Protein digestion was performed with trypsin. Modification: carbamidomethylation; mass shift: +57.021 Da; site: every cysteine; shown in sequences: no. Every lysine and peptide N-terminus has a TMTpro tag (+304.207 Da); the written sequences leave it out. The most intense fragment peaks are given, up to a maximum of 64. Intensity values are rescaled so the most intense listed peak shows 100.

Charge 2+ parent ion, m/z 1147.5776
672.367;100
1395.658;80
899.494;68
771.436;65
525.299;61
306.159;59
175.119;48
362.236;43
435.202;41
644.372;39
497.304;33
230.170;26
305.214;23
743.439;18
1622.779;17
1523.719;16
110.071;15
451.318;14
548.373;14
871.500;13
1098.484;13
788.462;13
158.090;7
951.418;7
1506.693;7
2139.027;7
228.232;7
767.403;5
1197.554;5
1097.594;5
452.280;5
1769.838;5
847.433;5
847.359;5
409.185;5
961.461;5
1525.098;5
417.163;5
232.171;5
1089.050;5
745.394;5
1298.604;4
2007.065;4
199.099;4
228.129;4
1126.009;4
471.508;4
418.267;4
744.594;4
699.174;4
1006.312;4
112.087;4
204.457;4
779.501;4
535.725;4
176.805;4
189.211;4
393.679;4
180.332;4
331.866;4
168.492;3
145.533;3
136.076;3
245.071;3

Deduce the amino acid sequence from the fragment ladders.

Precursor neutral mass is 2293.141 Da (m/z 1147.5776, charge state 2+).

y ladder as read from the C-terminus, with water plus a proton (19.018) as the base:
y1 175.119: +156.101 = R
y2 306.159: +131.040 = M
y3 435.202: +129.043 = E
y ion 951.418: +516.216 = a gap of unknown composition
y ion 1098.484: +147.066 = F
y ion 1197.554: +99.070 = V
y ion 1298.604: +101.050 = T
y ion 1395.658: +97.054 = P
y ion 1523.719: +128.061 = Q
y ion 1622.779: +99.060 = V
y ion 1769.838: +147.059 = F
Subtracting the last y ion from MH+: 524.31 = possibly G + Y, after taking off the terminal +304.21 (order not shown)

b series, reading in from the N-terminus, initial value a proton (1.007):
b1 362.236: +361.229 = G with the terminal +304.21
b2 525.299: +163.063 = Y
b3 672.367: +147.068 = F
b4 771.436: +99.069 = V
b5 899.494: +128.058 = Q
b7 1097.594: +198.100 = possibly P + T (order not shown)

From these steps alone: GYFVQPTVF<gap 516.216>EMR.

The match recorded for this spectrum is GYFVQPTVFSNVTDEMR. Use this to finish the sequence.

SNVTD accounts for the 516.216 gap (calc. 516.218).
The peptide's calculated mass is 2293.137 Da.

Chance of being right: 0.99
Fragment assignments: immonium R-NH3 = 112.087, immonium Y = 136.076, y1-NH3 = 158.090, y1 = 175.119, intact tag = 305.214, y2 = 306.159, b1 = 362.236, y3 = 435.202, a2 = 497.304, b2 = 525.299, a3 = 644.372, b3 = 672.367, a4 = 743.439, b4 = 771.436, y7-NH3 = 847.359, a5 = 871.500, b5 = 899.494, y8 = 951.418, b7 = 1097.594, y9 = 1098.484, y10 = 1197.554, y11 = 1298.604, y12 = 1395.658, y13-NH3 = 1506.693, y13 = 1523.719, y14 = 1622.779, y15 = 1769.838